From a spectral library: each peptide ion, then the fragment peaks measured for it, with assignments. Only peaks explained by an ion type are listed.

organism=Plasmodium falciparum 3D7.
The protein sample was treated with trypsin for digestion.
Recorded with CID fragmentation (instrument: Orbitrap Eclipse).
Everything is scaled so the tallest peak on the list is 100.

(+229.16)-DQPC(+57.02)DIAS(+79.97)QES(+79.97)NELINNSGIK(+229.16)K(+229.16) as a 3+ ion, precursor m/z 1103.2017
345.197	18	b1
376.276	15	y1
473.257	29	b2
552.863	14	y6^2
609.884	23	y7^2
666.425	15	y8^2
722.968	19	y9^2
844.511	26	y11^2
845.012	33	y11^2+i
845.368	100	b5
879.022	13	y12-98^2
879.522	16	y12-98^2+i
958.452	35	b6
1029.489	48	b7
1048.051	16	y14-17^2
1091.074	13	y15-98^2
1091.574	20	y15-98^2+i
1183.133	28	y17-98^2
1183.634	50	y17-98^2+i
1218.761	24	y7
1226.570	11	b9-98
1232.125	12	y17^2
1232.624	26	y17^2+i
1369.188	18	y20-98^2
1369.688	42	y20-98^2+i
1418.179	26	y20^2
1473.698	12	y21-17^2
ID confidence: 0.99

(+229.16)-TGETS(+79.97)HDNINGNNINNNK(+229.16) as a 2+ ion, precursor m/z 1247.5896
490.318	5	y2
517.282	15	b3
604.362	8	y3
618.330	11	b4
687.351	15	b5-98
718.405	19	y4
824.410	9	b6-98
831.487	7	y5
939.437	46	b7-98
945.531	11	y6
1033.496	6	y17-98^2
1037.414	37	b7
1116.596	25	y8
1166.566	12	b9-98
1230.630	17	y9
1280.608	9	b10-98
1343.723	10	y10
1378.583	7	b10
1440.742	25	y11-17
1451.671	5	b12-98
1457.766	100	y11
1554.782	5	y12-18
1555.769	7	y12-17
1565.715	5	b13-98
1572.792	15	y12
1678.796	8	b14-98
1692.821	5	y13-17
1709.849	19	y13
1776.777	6	b14
1778.872	13	y14-98
1879.917	8	y15-98
1890.819	5	b15
1906.885	5	b16-98
ID confidence: 0.99